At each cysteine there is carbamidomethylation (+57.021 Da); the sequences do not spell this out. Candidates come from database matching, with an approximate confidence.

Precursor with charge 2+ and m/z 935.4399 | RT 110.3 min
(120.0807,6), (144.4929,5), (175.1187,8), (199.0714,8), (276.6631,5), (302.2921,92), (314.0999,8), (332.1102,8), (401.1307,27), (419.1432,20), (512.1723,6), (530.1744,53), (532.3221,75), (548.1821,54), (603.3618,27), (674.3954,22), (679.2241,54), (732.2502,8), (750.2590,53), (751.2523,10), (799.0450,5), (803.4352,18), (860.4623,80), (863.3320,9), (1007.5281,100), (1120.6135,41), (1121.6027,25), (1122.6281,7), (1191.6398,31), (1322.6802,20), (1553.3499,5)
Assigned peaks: y1 +R at 175.1187 | y4 +PFL at 532.3221 | y5 +A at 603.3618 | y6 +A at 674.3954 | y7 +E at 803.4352 | y8 +G at 860.4623 | y9 +F at 1007.5281 | y10 +I at 1120.6135 | y11 +A at 1191.6398 | y12 +M at 1322.6802 | b3 +[Acetyl]-SSD at 332.1102 | b4 +S at 419.1432 | b5 +E at 548.1821 | b6 +M at 679.2241 | b7 +A at 750.2590 | b8 +I at 863.3320 | b2-H2O at 199.0714 | b3-H2O at 314.0999 | b4-H2O at 401.1307 | b5-H2O at 530.1744 | b7-H2O at 732.2502 | imm(F) at 120.0807
Proposed peptide: [Acetyl]-SSDSEMAIFGEAAPFLR
Assignment confidence: firm, 99%
PTMs: acetylation on the N-terminus
Calculated mass: 1868.8615 Da
Neutral mass: 1868.865 Da
Residues the ladder does not order: S1-D3, P14-L16

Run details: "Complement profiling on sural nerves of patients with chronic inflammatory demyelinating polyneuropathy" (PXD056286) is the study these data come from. The sample was prepared from Homo sapiens. Sample details: material: sural nerve. Digest: trypsin. Instrument used: Q Exactive HF. Fragmentation used: HCD.